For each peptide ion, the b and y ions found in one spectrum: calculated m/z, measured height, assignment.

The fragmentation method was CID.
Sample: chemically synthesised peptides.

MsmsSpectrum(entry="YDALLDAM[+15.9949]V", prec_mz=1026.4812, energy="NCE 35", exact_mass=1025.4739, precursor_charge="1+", peakList=[(336.159, 2, "y3"), (350.135, 2, "b3"), (451.186, 2, "y4"), (463.219, 3, "b4"), (564.270, 10, "y5"), (576.303, 13, "b5"), (677.354, 10, "y6"), (691.330, 20, "b6"), (748.391, 9, "y7"), (762.367, 31, "b7"), (909.402, 100, "b8")])

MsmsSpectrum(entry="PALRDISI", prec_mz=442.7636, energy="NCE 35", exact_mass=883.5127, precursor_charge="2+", peakList=[(132.102, 9, "y1"), (169.097, 18, "b2"), (219.134, 44, "y2"), (219.645, 3, "b4^2+"), (277.158, 27, "b5^2+"), (282.181, 4, "b3"), (332.218, 8, "y3"), (333.700, 33, "b6^2+"), (377.216, 100, "b7^2+"), (394.237, 2, "y7^2+"), (438.282, 3, "b4"), (553.309, 34, "b5"), (603.346, 13, "y5"), (666.393, 81, "b6"), (716.430, 55, "y6"), (753.425, 58, "b7"), (787.467, 27, "y7")])

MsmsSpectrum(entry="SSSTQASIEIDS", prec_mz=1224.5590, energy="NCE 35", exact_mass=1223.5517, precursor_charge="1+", peakList=[(463.203, 3, "y4"), (491.210, 22, "b5"), (562.247, 28, "b6"), (576.288, 11, "y5"), (649.279, 39, "b7"), (663.320, 36, "y6"), (734.357, 64, "y7"), (762.363, 81, "b8"), (862.415, 25, "y8"), (891.405, 100, "b9"), (963.463, 11, "y9"), (1004.490, 3, "b10"), (1050.495, 31, "y10"), (1119.516, 6, "b11"), (1137.527, 11, "y11")])

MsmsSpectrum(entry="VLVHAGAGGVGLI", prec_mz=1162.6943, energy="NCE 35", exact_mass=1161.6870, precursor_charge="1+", peakList=[(449.287, 6, "b4"), (520.324, 13, "b5"), (577.346, 5, "b6"), (643.377, 4, "y8"), (648.383, 20, "b7"), (705.404, 12, "b8"), (714.414, 11, "y9"), (762.426, 32, "b9"), (851.473, 33, "y10"), (861.494, 86, "b10"), (918.516, 38, "b11"), (950.542, 15, "y11"), (1031.600, 100, "b12"), (1063.626, 2, "y12")])

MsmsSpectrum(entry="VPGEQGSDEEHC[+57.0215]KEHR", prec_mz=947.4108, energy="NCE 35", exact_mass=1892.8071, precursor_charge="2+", peakList=[(312.178, 17, "y2"), (383.193, 1, "b4"), (441.220, 6, "y3"), (511.251, 11, "b5"), (562.749, 3, "y8^2+"), (568.273, 2, "b6"), (569.315, 14, "y4"), (729.346, 25, "y5"), (756.318, 2, "y12^2+"), (770.332, 35, "b8"), (820.840, 20, "y13^2+"), (849.350, 100, "y14^2+"), (866.405, 44, "y6"), (897.877, 74, "y15^2+"), (899.374, 15, "b9"), (995.448, 20, "y7"), (1028.417, 27, "b10"), (1124.490, 59, "y8"), (1165.476, 16, "b11"), (1239.517, 9, "y9"), (1325.506, 14, "b12"), (1326.549, 12, "y10"), (1383.571, 14, "y11"), (1453.601, 9, "b13"), (1582.644, 9, "b14"), (1697.693, 6, "y14"), (1719.703, 10, "b15")])

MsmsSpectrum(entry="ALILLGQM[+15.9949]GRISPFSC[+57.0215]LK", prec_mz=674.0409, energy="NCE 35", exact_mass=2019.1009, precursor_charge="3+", peakList=[(298.213, 8, "b3"), (376.194, 3, "y6^2+"), (411.297, 14, "b4"), (419.710, 3, "y7^2+"), (420.228, 1, "y3"), (476.252, 1, "y8^2+"), (507.260, 2, "y4"), (524.381, 19, "b5"), (535.313, 14, "b10^2+"), (554.303, 4, "y9^2+"), (581.402, 4, "b6"), (582.813, 6, "y10^2+"), (591.855, 8, "b11^2+"), (635.371, 24, "b12^2+"), (654.328, 7, "y5"), (656.331, 35, "y11^2+"), (709.461, 2, "b7"), (720.360, 9, "y12^2+"), (748.871, 100, "y13^2+"), (751.381, 19, "y6"), (757.432, 3, "b14^2+"), (800.948, 2, "b15^2+"), (805.413, 42, "y14^2+"), (838.413, 8, "y7"), (856.496, 4, "b8"), (861.955, 43, "y15^2+"), (880.963, 5, "b16^2+"), (913.518, 2, "b9"), (918.497, 20, "y16^2+"), (937.505, 3, "b17^2+"), (951.497, 5, "y8"), (1069.619, 1, "b10")])

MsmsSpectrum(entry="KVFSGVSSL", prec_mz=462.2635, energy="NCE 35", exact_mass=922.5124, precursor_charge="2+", peakList=[(132.102, 3, "y1"), (219.134, 26, "y2"), (228.171, 5, "b2"), (306.166, 55, "y3"), (353.200, 3, "b7^2+"), (375.239, 26, "b3"), (396.716, 8, "b8^2+"), (405.234, 5, "y4"), (519.293, 4, "b5"), (549.288, 27, "y6"), (618.361, 100, "b6"), (696.356, 11, "y7"), (705.393, 37, "b7"), (792.425, 29, "b8")])